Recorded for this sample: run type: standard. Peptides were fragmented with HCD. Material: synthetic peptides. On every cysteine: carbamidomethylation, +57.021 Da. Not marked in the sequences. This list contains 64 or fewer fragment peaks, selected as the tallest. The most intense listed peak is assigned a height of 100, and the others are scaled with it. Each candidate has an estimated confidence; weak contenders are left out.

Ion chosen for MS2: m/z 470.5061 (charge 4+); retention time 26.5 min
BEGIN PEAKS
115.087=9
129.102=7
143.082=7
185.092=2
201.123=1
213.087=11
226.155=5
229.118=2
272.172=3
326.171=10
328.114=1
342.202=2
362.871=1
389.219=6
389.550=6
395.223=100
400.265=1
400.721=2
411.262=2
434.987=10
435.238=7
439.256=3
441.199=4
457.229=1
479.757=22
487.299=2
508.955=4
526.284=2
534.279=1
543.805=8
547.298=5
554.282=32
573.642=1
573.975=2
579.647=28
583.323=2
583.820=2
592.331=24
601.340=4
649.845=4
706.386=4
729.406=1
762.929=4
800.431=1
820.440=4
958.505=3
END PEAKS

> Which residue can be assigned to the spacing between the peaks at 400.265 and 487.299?
A residue mass of 87.032, that of serine (S), matches the observed gap of 87.034.

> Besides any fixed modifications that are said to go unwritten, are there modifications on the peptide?
No, none.

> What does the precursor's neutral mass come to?
1877.995 Da. Working: subtract the proton mass 1.00728 from the m/z, then multiply by 4.

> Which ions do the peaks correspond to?
y2+ +PR	272.17
y3+ +K	400.27
y4+ +S	487.30
y5+ +N	601.34
y6+ +Q	729.41
y7+ +A	800.43
y7++	400.72
y9+ +SA	958.51
y9++	479.76
y10++ +K	543.81
y10+++	362.87
y11++ +P	592.33
y11+++	395.22
y12++ +D	649.85
y13++ +L	706.39
y14++ +L	762.93
y14+++	508.96
y15++ +D	820.44
y15+++	547.30
y16+++ +P	579.65
y16++++	434.99
b2+ +AA	143.08
y11-NH3++	583.82
a2+	115.09
internal PD-CO	185.09
internal DL-CO	201.12
internal PD	213.09
internal PK	226.16
internal DL	229.12
internal PDL	326.17
internal DLL	342.20
internal PDLL	439.26
internal DLLD	457.23
internal PDLLD	554.28
internal PKSAAQ	583.32
y16++++ 13C	435.24

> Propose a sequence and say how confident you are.
AAPDLLDPKSAAQNSKPR
Est. probability: 99%